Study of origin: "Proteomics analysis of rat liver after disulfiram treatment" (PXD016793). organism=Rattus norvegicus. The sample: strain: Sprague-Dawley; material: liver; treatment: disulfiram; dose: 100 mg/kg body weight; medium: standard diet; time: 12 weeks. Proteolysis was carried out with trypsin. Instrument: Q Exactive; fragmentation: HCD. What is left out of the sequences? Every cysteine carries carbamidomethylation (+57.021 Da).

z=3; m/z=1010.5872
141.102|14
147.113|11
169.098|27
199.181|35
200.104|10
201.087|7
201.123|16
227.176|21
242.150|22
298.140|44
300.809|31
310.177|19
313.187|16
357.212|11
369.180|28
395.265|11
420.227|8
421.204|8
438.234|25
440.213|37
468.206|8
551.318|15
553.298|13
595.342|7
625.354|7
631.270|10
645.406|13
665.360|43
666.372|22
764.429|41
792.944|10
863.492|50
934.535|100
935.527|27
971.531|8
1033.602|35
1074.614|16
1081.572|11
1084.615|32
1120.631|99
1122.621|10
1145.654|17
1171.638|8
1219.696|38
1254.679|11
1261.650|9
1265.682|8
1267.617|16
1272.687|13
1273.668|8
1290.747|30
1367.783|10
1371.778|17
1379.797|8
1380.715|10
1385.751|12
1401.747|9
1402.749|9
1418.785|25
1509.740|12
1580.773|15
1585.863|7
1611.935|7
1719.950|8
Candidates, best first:
  LLPAEAAPLAHILSTIQAVSVAVVNLQYK 99%
Mods: none; Calculated monoisotopic mass: 3028.7325 Da; Error: +2.4 ppm; Explained intensity: 73%; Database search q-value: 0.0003; Protein match: Amine oxidase (Ppox, D3ZVN7); Taxon: Rattus norvegicus; Stretches of unproven order: P3-A4, E5-A6, P8-H11, S14-I16
Identified fragments: 147.113 = y1 | 310.177 = y2 | 438.234 = y3 | 551.318 = y4 | 665.360 = y5 | 764.429 = y6 | 863.492 = y7 | 934.535 = y8 | 1033.602 = y9 | 1120.631 = y10 | 1219.696 = y11 | 1290.747 = y12 | 1418.785 = y13 | 1719.950 = y16 | 227.176 = b2 | 395.265 = b4 | 595.342 = b6 | 666.372 = b7 | 1084.615 = b11 | 1611.935 = b16 | 420.227 = y3-H2O | 421.204 = y3-NH3 | 1401.747 = y13-NH3 | 1379.797 = b14-H2O | 199.181 = a2 | 141.102 = PA-CO internal | 169.098 = PA internal | 200.104 = QA internal | 201.087 = AE internal | 201.123 = LS internal | 242.150 = IQ internal | 298.140 = PAE internal | 313.187 = IQA internal | 357.212 = AVSV internal | 440.213 = PAEAA internal | 645.406 = PLAHIL internal | 1402.749 = y13-NH3 isotope